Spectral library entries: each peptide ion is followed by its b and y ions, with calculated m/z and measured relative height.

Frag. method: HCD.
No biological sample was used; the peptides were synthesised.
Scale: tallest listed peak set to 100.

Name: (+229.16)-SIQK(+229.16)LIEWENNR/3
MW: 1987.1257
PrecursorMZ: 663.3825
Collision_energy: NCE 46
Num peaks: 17
175.119 94 y1
289.162 26 y2
317.202 100 b1
403.205 53 y3
430.286 40 b2
458.305 92 b4^2
514.847 93 b5^2
532.247 14 y4
558.345 53 b3
571.389 33 b6^2
635.910 48 b7^2
715.901 7 y9^2
718.327 67 y5
793.471 13 b9^2
847.369 26 y6
960.453 18 y7
1073.537 29 y8

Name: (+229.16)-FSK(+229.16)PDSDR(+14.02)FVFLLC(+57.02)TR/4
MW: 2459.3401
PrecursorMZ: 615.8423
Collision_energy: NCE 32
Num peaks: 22
175.119 19 y1
276.167 8 y2
411.268 30 b3^2
436.197 10 y3
469.266 31 b8^3
517.308 100 b5^2
549.281 19 y4
600.335 31 b11^3
613.347 77 y9^2
618.337 80 b7^2
638.029 23 b12^3
662.365 14 y5
666.366 7 y14^3
675.724 31 b13^3
695.377 15 y15^3
714.377 78 y11^2
729.068 18 b14^3
762.750 15 b15^3
809.434 23 y6
820.417 18 y13^2
908.502 11 y7
1055.571 10 y8

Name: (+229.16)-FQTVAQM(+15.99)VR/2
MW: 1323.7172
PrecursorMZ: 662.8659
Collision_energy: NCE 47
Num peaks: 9
175.119 100 y1
274.187 39 y2
377.239 69 b1
505.297 73 b2
549.281 3 y4
606.345 97 b3
705.413 58 b4
776.450 38 b5
904.509 11 b6

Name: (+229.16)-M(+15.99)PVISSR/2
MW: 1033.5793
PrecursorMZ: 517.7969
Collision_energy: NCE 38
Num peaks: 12
175.119 52 y1
262.151 7 y2
329.698 4 y6^2
349.183 6 y3
377.206 33 b1
462.267 7 y4
561.336 4 y5
573.327 12 b3
658.388 100 y6
686.411 9 b4
773.443 11 b5
860.475 2 b6

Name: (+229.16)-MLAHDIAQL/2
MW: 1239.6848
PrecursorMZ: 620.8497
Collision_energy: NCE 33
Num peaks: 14
260.160 4 y2
331.198 2 y3
341.699 9 b4^2
361.211 1 b1
399.212 100 b5^2
455.755 31 b6^2
474.295 3 b2
491.273 29 b7^2
545.332 10 b3
555.302 10 b8^2
682.391 4 b4
797.418 12 b5
910.502 5 b6
981.539 6 b7

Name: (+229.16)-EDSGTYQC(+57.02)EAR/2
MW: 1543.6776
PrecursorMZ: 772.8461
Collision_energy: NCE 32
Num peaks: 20
175.119 39 y1
246.156 80 y2
359.213 31 b1
375.199 4 y3
474.240 100 b2
535.229 7 y4
561.272 13 b3
618.293 9 b4
663.288 5 y5
719.341 33 b5
826.351 10 y6
882.404 21 b6
927.399 3 y7
984.420 12 y8
1010.463 25 b7
1071.452 58 y9
1170.494 9 b8
1186.479 18 y10
1299.536 25 b9
1370.573 9 b10

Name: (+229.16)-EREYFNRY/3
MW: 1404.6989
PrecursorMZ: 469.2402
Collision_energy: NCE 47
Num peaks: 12
182.081 11 y1
258.161 41 b2^2
322.682 33 b3^2
338.182 13 y2
359.213 55 b1
404.214 15 b4^2
452.225 30 y3
477.748 5 b5^2
534.769 15 b6^2
599.294 100 y4
807.420 8 b4
891.400 13 y6

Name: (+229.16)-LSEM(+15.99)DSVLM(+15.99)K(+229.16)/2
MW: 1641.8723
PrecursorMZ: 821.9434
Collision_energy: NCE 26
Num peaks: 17
343.254 100 b1
376.276 62 y1
430.286 33 b2
523.311 30 y2
559.329 52 b3
636.395 35 y3
706.364 17 b4
735.464 15 y4
821.391 97 b5
908.423 10 b6
937.523 15 y6
1007.492 24 b7
1084.558 12 y7
1120.576 24 b8
1213.601 4 y8
1267.611 11 b9
1300.633 30 y9

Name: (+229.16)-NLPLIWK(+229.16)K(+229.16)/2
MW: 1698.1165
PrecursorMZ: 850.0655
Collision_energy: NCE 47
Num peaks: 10
344.213 100 b1
376.276 18 y1
457.297 32 b2
554.350 7 b3
667.434 15 b4
733.534 8 y2
780.518 4 b5
919.613 7 y3
1032.697 2 y4
1242.834 3 y6

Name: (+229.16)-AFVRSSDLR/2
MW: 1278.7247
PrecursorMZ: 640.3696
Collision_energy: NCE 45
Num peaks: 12
175.119 59 y1
288.203 100 y2
301.207 23 b1
352.226 2 b4^2
448.276 30 b2
496.772 10 b7^2
547.344 12 b3
577.294 4 y5
703.445 3 b4
790.477 1 b5
877.509 3 b6
992.536 17 b7

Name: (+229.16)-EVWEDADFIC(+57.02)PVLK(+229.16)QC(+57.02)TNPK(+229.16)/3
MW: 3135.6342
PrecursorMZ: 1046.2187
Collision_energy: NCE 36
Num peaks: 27
359.213 45 b1
376.276 58 y1
458.281 42 b2
473.328 100 y2
644.361 30 b3
667.387 17 y7^2
688.419 11 y4
723.929 15 y8^2
773.403 24 b4
821.989 41 y10^2
848.450 15 y5
888.430 48 b5
902.005 36 y11^2
958.547 18 y12^2
959.467 23 b6
976.508 32 y6
1032.081 15 y13^2
1074.494 86 b7
1081.074 12 b14^2
1125.113 12 y15^2
1182.626 9 y16^2
1221.562 36 b8
1332.664 18 b18^2
1333.766 18 y7
1334.647 29 b9
1494.677 21 b10
1642.971 17 y10

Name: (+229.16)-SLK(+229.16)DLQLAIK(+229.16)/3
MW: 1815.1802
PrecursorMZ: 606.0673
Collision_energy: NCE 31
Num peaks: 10
376.276 17 y1
451.789 100 b4^2
489.360 17 y2
508.331 17 b5^2
560.397 33 y3
572.361 67 b6^2
628.903 50 b7^2
664.421 33 b8^2
673.481 17 y4
914.624 33 y6

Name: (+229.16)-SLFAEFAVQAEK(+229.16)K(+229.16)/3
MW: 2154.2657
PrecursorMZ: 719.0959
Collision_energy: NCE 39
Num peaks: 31
317.202 72 b1
367.270 35 y2^2
376.276 51 y1
430.286 59 b2
431.792 12 y3^2
467.310 27 y4^2
531.340 41 y5^2
577.355 55 b3
580.874 28 y6^2
616.392 18 y7^2
648.392 43 b4
689.927 26 y8^2
733.534 23 y2
754.448 13 y9^2
777.434 100 b5
789.966 18 y10^2
862.576 20 y3
863.501 20 y11^2
890.506 10 b12^2
920.043 9 y12^2
924.503 38 b6
933.613 34 y4
995.540 45 b7
1061.672 25 y5
1094.608 18 b8
1160.740 12 y6
1222.667 9 b9
1231.777 9 y7
1293.704 2 b10
1378.846 4 y8
1507.888 3 y9